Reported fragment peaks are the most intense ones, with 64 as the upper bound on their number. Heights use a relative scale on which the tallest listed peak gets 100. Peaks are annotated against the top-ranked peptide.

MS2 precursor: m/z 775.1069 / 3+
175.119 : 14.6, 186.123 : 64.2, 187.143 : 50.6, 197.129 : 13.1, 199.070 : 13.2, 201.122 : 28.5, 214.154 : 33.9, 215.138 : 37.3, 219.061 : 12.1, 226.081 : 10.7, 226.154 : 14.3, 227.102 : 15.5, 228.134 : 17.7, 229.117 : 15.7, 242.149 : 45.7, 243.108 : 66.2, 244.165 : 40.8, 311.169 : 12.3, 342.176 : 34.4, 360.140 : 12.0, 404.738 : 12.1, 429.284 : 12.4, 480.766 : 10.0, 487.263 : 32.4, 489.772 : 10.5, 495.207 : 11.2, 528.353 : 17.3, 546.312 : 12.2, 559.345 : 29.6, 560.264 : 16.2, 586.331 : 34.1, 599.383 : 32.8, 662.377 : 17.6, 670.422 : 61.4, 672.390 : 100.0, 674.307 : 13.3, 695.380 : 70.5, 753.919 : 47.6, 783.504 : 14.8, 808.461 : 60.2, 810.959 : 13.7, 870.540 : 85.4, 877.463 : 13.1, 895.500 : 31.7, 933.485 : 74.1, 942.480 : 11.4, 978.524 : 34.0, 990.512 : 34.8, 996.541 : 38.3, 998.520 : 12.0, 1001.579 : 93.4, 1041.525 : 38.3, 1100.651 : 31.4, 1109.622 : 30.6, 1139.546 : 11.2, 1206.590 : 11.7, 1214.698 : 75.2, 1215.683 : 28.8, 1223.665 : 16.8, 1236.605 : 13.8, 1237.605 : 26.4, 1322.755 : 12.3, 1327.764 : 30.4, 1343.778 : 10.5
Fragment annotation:
| m/z | ion |
|---|---|
| 186.123 | internal-GK |
| 187.143 | internal-TI-CO |
| 197.129 | internal-TI-H2O |
| 201.122 | internal-IS |
| 215.138 | internal-TI |
| 226.154 | y2-H2O |
| 228.134 | internal-IN |
| 242.149 | internal-AAV |
| 244.165 | y2 |
| 311.169 | internal-PNV |
| 404.738 | b7^2 |
| 429.284 | y4 |
| 489.772 | b9-H2O^2 |
| 528.353 | y5 |
| 546.312 | b10-H2O^2 |
| 599.383 | y6 |
| 670.422 | y7 |
| 695.380 | b6 |
| 783.504 | y8 |
| 808.461 | b7 |
| 870.540 | y9 |
| 895.500 | b8 |
| 978.524 | b9-H2O |
| 996.541 | b9 |
| 1001.579 | y10 |
| 1100.651 | y11 |
| 1109.622 | b10 |
| 1214.698 | y12 |
| 1223.665 | b11 |
| 1322.755 | b12 |
| 1327.764 | y13 |
Proposed sequence: LRDPNVISTINVMSLAAVGKPK - 99%
PTMs: none; Molecular formula: C102H179N29O30S; Calculated mass: 2322.3093 Da; Precursor mass error: -4.5 ppm; From protein: L-2-aminoadipate reductase (LYS2, P07702); Species: Saccharomyces cerevisiae; Measured neutral mass: 2322.299 Da

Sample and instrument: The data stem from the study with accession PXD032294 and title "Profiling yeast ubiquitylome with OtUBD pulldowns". This sample is of Saccharomyces cerevisiae origin. The sample: material: whole cell lysate, affinity pulldown eluate; medium: YPD; time: mid-exponential phase. Digestion: trypsin. MS/MS acquired on Q Exactive.